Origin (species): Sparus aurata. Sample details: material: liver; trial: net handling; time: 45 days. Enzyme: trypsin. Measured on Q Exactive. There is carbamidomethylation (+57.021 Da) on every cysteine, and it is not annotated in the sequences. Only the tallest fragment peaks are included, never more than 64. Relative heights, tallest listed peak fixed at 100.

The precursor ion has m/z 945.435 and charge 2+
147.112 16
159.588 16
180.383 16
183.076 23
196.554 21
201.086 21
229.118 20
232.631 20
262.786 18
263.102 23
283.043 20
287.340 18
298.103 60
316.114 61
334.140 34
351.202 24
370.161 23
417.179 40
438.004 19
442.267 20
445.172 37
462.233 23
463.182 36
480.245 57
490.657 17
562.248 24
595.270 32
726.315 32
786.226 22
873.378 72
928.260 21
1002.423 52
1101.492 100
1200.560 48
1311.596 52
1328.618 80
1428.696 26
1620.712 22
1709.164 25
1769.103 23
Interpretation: EADFVQVVEFMDEGFK
P(correct): 0.99
Mods: none
Chemical formula: C86H124N18O28S
Calculated mass: 1888.8553 Da
Intensity explained: 71%
Cleavages seen: 13 of 15
Observed mass: 1888.855 Da
Peak identities: 147.112 is y1, 351.202 is y3, 480.245 is y4, 595.270 is y5, 726.315 is y6, 873.378 is y7, 1002.423 is y8, 1101.492 is y9, 1200.560 is y10, 1328.618 is y11, 201.086 is b2, 316.114 is b3, 463.182 is b4, 562.248 is b5, 462.233 is y4-18, 1311.596 is y11-17, 183.076 is b2-18, 298.103 is b3-18, 445.172 is b4-18, 229.118 is int. VE, 263.102 is int. DF, 334.140 is int. ADF